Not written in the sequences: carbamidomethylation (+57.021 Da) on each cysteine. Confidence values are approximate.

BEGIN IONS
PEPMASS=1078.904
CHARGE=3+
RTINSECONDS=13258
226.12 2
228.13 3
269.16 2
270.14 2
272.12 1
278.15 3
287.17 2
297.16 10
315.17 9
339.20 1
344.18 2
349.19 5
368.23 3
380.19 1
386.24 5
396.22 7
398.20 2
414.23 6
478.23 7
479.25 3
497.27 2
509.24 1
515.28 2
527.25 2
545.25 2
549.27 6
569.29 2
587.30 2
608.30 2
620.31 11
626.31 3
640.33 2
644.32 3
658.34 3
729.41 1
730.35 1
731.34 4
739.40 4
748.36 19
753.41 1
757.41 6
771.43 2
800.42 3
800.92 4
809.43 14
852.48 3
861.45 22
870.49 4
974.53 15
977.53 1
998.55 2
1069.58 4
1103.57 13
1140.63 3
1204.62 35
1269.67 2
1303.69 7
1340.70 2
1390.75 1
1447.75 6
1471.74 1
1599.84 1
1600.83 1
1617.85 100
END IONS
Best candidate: TPEFKQQLAAFSKRVAGAVTELIQAAEAMK picked at isotope +1
Chance of being right: 0.35
Other possibilities: TPEFKQ(+0.98)QLAAFSKRVAGAVTELIQAAEAMK 0.30; TPEFKQQ(+0.98)LAAFSKRVAGAVTELIQAAEAMK 0.25
Source protein: Talin-2 (TLN2, Q9Y4G6)
Protein positions: 2263-2292
Peak identities, taking the likeliest candidate:
mz,ion
278.15,y2+
349.19,y3+
478.23,y4+
549.27,y5+
620.31,y6+
748.36,y7+
861.45,y8+
974.53,y9+
1103.57,y10+
1204.62,y11+
1303.69,y12+
730.35,y7-H2O+
731.34,y7-NH3+
479.25,y9-NH3++
228.13,internal-VAG
272.12,internal-AAE
344.18,internal-TEL

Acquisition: The sample was sourced from Homo sapiens. Sample conditions: material: peripheral blood mononuclear cell nuclear extract; treatment: none (nuclear proteome); extract: nuclear extract, FASP digest; method: label-free, SAX fractionation; fraction: SAX pH 5. For these spectra the fragmentation method was HCD.